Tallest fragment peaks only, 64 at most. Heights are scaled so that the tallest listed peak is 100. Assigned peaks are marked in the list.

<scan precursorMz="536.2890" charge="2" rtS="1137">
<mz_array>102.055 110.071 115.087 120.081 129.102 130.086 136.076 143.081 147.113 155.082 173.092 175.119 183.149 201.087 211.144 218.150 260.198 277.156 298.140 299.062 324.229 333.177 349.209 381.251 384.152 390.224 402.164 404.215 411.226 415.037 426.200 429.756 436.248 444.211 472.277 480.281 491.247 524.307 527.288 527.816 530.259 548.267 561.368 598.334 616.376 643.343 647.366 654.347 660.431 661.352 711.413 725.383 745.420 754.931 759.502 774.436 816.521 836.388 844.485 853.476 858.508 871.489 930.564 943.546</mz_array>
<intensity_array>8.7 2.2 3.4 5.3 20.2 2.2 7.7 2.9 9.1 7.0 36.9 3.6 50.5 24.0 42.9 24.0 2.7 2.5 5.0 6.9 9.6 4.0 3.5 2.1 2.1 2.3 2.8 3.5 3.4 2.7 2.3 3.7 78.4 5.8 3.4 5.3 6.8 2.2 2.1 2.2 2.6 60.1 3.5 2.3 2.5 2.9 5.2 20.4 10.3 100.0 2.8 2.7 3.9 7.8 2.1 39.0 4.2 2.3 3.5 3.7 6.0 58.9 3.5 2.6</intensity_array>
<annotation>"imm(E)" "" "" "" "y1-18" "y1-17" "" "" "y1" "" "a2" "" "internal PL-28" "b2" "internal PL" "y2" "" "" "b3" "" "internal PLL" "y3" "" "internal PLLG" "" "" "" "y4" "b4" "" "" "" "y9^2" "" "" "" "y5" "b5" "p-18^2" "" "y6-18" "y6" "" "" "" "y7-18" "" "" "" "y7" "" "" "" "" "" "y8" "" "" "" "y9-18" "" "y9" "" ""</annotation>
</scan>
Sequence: AEPLLGSADAK
Conf.: very strong, 99%
Runners-up: none close
Mods: none
Calculated monoisotopic mass: 1070.5608 Da
Mass error: +2.5 ppm
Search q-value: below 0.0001
Species: Cellulophaga lytica
Probable co-eluting peptide: AANGVVVITTK, charge 2, m/z 536.82; its peaks: b2 (143.081), y3 (349.209), y6 (660.431), y7 (759.502), y8 (816.521), y9 (930.564)

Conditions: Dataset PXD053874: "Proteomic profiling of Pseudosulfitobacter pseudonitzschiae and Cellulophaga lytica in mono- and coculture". Species listed for the study: Cellulophaga lytica and Pseudosulfitobacter pseudonitzschiae. Sample conditions: material: cells from agar colonies; medium: RMAR agar (1.2% agar). The digest was prepared with trypsin. Instrument: Orbitrap Exploris 480 (fragmentation by HCD).